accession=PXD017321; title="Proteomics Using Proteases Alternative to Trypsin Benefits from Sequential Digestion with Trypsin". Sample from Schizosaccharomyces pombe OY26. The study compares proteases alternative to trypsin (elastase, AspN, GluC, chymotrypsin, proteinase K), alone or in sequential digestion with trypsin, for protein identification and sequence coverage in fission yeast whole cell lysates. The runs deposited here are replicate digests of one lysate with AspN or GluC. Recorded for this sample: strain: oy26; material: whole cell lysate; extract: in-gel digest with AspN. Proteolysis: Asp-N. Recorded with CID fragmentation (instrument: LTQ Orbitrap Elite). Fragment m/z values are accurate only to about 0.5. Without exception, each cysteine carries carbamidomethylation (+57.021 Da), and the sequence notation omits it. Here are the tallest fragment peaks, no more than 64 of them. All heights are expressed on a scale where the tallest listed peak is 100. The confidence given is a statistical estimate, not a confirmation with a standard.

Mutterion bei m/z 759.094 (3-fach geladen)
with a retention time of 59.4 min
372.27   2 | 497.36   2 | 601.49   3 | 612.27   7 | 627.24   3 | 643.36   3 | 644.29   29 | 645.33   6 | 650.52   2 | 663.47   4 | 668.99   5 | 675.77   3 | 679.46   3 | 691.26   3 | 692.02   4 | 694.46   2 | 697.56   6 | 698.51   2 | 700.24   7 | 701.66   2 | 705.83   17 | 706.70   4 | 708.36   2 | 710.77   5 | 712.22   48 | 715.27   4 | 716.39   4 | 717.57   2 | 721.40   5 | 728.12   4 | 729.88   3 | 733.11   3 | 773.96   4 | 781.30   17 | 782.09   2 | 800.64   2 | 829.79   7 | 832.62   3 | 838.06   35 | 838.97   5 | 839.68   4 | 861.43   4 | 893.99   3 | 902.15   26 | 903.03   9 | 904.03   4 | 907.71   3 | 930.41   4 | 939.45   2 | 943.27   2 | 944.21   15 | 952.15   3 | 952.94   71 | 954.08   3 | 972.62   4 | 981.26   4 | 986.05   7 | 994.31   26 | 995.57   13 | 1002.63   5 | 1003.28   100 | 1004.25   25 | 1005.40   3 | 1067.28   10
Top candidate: AAKTTKNPLFVSRPRSFGIGQ
Posterior probability: 0.90
Modifications: none; Formula: C102H167N31O28; Matched intensity: 55%; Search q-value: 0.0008; Protein: Large ribosomal subunit protein eL8 (rpl8, O13672); Cleavage: one end was not made by the enzyme; Order not shown by the fragments: P8-R13, P14-Q21
Assigned peaks: {"372.27": "b4", "601.49": "b6", "712.22": "y19 3+", "715.27": "b7", "781.30": "y14 2+", "838.06": "y15 2+", "861.43": "y8", "902.15": "y16 2+", "952.94": "y17 2+", "994.31": "y18-H2O 2+", "1003.28": "y18 2+", "1067.28": "y19 2+"}